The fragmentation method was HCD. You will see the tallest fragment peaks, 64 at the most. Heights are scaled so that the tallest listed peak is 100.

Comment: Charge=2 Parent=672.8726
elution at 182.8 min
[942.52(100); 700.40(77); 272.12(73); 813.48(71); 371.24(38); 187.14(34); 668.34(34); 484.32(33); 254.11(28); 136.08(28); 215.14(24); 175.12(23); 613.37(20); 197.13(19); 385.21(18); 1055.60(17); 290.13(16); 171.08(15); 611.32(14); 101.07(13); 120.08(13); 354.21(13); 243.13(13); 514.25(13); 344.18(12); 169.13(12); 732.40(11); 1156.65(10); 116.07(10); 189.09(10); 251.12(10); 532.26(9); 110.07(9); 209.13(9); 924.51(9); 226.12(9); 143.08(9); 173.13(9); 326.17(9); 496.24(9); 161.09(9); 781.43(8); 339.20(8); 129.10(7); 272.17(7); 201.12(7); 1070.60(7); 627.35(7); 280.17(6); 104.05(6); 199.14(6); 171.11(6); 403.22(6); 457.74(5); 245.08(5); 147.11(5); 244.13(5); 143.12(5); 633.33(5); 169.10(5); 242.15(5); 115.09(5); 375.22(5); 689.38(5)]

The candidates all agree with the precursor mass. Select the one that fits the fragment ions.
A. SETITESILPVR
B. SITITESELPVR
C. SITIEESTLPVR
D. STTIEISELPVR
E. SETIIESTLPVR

The answer is STTIEISELPVR, option D.

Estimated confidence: 99%
Peaks accounted for:
| m/z | ion |
|---|---|
| 942.52 | y8 |
| 700.40 | y6 |
| 272.12 | b3-H2O |
| 813.48 | y7 |
| 371.24 | y3 |
| 187.14 | internal TI-CO |
| 484.32 | y4 |
| 215.14 | internal TI |
| 175.12 | y1 |
| 613.37 | y5 |
| 197.13 | internal PV |
| 385.21 | b4-H2O |
| 1055.60 | y9 |
| 290.13 | b3 |
| 171.08 | b2-H2O |
| 354.21 | y3-NH3 |
| 243.13 | internal IE |
| 514.25 | b5-H2O |
| 344.18 | internal TIE |
| 169.13 | internal PV-CO |
| 1156.65 | y10 |
| 189.09 | b2 |
| 532.26 | b5 |
| 924.51 | y8-H2O |
| 173.13 | internal IS-CO |
| 326.17 | internal TIE-H2O |
| 161.09 | a2 |
| 201.12 | internal IS |
| 403.22 | b4 |
| 375.22 | a4 |